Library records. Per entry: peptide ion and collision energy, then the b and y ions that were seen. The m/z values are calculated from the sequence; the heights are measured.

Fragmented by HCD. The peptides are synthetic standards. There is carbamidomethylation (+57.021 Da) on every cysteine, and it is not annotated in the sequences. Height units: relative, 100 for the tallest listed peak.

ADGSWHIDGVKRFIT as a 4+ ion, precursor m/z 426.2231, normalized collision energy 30
120.066 31 y1+
187.071 24 b2+
244.093 2 b3+
332.711 7 y5++
382.245 2 y6++
395.896 11 y10+++
410.756 53 y7++
457.923 18 y11+++
468.269 15 y8++
486.933 16 y12+++
505.940 40 y13+++
524.811 28 y9++
536.319 13 y4+
544.283 23 y14+++
593.341 100 y10++
664.414 27 y5+
686.380 28 y11++
729.896 11 y12++
758.407 6 y13++
763.482 1 y6+
820.504 13 y7+
935.531 25 y8+
1048.615 12 y9+

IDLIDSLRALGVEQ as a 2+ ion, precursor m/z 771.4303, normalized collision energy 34
147.076 58 y1+
229.118 79 b2+
276.119 23 y2+
342.202 70 b3+
375.187 2 y3+
432.209 5 y4+
455.286 3 b4+
463.769 2 b8++
499.287 2 b9++
545.293 3 y5+
570.313 2 b5+
616.330 2 y6+
657.345 2 b6+
772.431 17 y7+
885.515 12 y8+
926.531 15 b8+
972.547 37 y9+
997.568 14 b9+
1087.574 100 y10+
1110.652 23 b10+
1167.673 40 b11+
1200.658 38 y11+
1266.742 28 b12+
1313.742 12 y12+
1395.784 21 b13+
1428.769 11 y13+

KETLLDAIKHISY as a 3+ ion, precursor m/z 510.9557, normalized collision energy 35
182.081 100 y1+
258.145 15 b2+
269.113 93 y2+
293.184 1 b5++
324.179 2 y5++
350.697 2 b6++
359.193 7 b3+
380.721 8 y6++
382.197 3 y3+
386.216 1 b7++
416.240 21 y7++
472.277 33 b4+
473.753 6 y8++
519.256 15 y4+
530.295 6 y9++
575.335 35 b10++
585.361 12 b5+
586.837 4 y10++
631.877 21 b11++
637.361 11 y11++
647.351 28 y5+
675.393 14 b12++
700.388 22 b6+
701.882 9 y12++
760.435 9 y6+
771.425 12 b7+
831.472 6 y7+
884.509 6 b8+
946.499 11 y8+
1012.604 4 b9+
1059.583 4 y9+

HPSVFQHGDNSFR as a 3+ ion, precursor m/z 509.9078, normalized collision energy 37
175.119 29 y1+
235.119 67 b2+
322.151 2 b3+
322.187 5 y2+
409.219 7 y3+
416.688 36 y7++
421.219 8 b4+
480.718 2 y8++
523.262 54 y4+
554.252 9 y9++
568.288 9 b5+
603.786 6 y10++
638.289 21 y5+
647.302 12 y11++
677.302 2 b12++
695.311 100 y6+
695.829 9 y12++
832.370 54 y7+
960.428 16 y8+
1107.497 18 y9+
1206.565 3 y10+
1293.597 3 y11+

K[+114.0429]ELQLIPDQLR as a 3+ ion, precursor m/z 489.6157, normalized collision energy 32
175.119 4 y1+
307.169 2 b4++
314.674 16 y5++
372.188 4 b2+
416.262 14 y3+
485.272 6 b3+
531.289 8 y4+
613.330 19 b4+
628.341 100 y5+
726.414 37 b5+
741.425 1 y6+
839.499 1 b6+

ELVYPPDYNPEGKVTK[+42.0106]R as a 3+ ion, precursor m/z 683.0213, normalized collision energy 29
175.119 1 y1+
243.134 20 b2+
342.202 12 b3+
365.732 1 y6++
446.272 1 y3+
478.780 2 y8++
505.266 1 b4+
545.341 2 y4+
617.333 3 y10++
674.846 3 y11++
723.373 18 y12++
730.457 3 y6+
771.899 100 y13++
853.431 12 y14++
902.965 1 y15++
956.552 7 y8+
1070.595 2 y9+
1233.659 1 y10+
1445.738 3 y12+

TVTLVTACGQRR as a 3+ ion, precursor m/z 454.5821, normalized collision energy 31
175.119 4 y1+
201.123 11 b2+
302.171 2 b3+
374.188 1 y6++
424.711 7 y7++
474.246 21 y8++
530.788 15 y9++
581.311 100 y10++
630.846 3 y11++
848.416 1 y7+

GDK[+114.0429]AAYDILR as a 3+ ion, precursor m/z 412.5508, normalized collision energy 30
173.056 5 b2+
175.119 28 y1+
201.147 2 y3++
208.100 2 b3++
243.619 1 b4++
288.203 42 y2+
401.287 58 y3+
415.194 18 b3+
486.231 16 b4+
516.314 100 y4+
557.268 25 b5+
679.377 48 y5+
720.331 2 b6+
750.414 15 y6+
821.452 6 y7+
835.358 2 b7+